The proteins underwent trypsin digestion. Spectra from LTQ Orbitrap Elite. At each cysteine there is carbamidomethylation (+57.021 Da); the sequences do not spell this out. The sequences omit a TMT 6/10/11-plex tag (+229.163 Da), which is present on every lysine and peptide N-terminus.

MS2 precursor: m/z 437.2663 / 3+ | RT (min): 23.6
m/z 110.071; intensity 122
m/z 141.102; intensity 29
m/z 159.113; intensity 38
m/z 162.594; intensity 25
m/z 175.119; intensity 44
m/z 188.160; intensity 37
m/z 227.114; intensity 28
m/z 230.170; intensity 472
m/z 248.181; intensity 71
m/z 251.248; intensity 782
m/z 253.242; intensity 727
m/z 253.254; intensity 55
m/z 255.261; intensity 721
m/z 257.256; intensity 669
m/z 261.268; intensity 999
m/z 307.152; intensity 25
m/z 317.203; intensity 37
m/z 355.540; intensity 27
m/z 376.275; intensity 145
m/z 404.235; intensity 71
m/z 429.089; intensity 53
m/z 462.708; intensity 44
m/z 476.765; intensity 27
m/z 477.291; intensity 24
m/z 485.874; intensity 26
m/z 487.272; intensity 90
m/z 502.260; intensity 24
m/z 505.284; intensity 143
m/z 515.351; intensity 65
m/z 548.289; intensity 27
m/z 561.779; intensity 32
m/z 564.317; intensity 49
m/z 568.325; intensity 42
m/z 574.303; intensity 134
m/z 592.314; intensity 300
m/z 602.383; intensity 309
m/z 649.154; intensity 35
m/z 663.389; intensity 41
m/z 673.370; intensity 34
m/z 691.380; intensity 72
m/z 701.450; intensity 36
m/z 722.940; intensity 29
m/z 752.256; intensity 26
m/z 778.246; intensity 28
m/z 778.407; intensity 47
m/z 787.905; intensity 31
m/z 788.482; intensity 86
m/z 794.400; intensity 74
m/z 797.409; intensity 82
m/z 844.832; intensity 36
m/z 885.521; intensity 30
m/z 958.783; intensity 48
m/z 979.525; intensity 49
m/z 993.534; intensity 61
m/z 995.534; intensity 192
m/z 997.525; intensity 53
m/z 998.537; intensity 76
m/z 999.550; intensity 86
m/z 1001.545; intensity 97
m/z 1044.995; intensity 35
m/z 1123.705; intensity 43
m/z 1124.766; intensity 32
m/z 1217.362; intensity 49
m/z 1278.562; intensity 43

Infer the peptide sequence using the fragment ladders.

The uncharged mass of the precursor at m/z 437.2663 (3+) is 1308.777 Da.

b ladder (N-terminus first), start = proton (1.007):
b1 317.203: +316.196 = S with the terminal +229.16
b2 404.235: +87.032 = S
b3 505.284: +101.049 = T
b4 592.314: +87.030 = S
b5 691.380: +99.066 = V
b6 778.407: +87.027 = S
Gap between the last b ion and the whole peptide (MH+, less water): 513.37 = tentatively K(+229.16) + R, order unknown

From these steps alone: SSTSVS[513.37 Da].

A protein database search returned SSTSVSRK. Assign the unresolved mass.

- RK[TMT6plex]: calculated 513.359, observed 513.37
The peptide's calculated mass is 1308.777 Da.

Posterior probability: 0.99
Ions assigned: 230.170 intact tag; 317.203 b1; 376.275 y1; 404.235 b2; 477.291 a3; 487.272 b3-H2O; 505.284 b3; 515.351 y2-NH3; 564.317 a4; 574.303 b4-H2O; 592.314 b4; 602.383 y3-NH3; 663.389 a5; 673.370 b5-H2O; 691.380 b5; 701.450 y4-NH3; 778.407 b6; 788.482 y5-NH3